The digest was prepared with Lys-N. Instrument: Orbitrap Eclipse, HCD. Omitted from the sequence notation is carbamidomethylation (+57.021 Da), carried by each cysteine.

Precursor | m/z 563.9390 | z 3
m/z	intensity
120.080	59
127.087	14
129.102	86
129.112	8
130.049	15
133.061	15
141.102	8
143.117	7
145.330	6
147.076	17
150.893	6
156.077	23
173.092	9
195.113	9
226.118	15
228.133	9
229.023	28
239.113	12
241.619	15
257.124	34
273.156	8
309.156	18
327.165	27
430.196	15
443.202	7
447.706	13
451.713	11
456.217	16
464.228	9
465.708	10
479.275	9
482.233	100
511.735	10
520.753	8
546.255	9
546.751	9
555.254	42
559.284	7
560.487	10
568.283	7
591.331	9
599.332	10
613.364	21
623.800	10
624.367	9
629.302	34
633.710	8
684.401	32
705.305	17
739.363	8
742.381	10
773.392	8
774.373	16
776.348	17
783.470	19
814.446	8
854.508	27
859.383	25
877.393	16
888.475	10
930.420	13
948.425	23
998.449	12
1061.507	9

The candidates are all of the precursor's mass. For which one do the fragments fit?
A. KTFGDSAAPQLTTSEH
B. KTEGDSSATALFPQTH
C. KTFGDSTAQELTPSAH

KTEGDSSATALFPQTH (B). Compare the matched b and y ions: 1 for A, 11 for B and 1 for C.

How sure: 99%
Fragment matches:
m/z 156.077: y1
m/z 257.124: y2
m/z 482.233: y4
m/z 241.619: y4^2
m/z 629.302: y5
m/z 742.381: y6
m/z 705.305: b7
m/z 776.348: b8
m/z 877.393: b9
m/z 948.425: b10
m/z 1061.507: b11
m/z 239.113: y2-H2O
m/z 464.228: y4-H2O
m/z 859.383: b9-H2O
m/z 430.196: b9-H2O^2
m/z 930.420: b10-H2O
m/z 465.708: b10-H2O^2
m/z 309.156: int PQT-H2O
m/z 327.165: int PQT
m/z 120.080: F immonium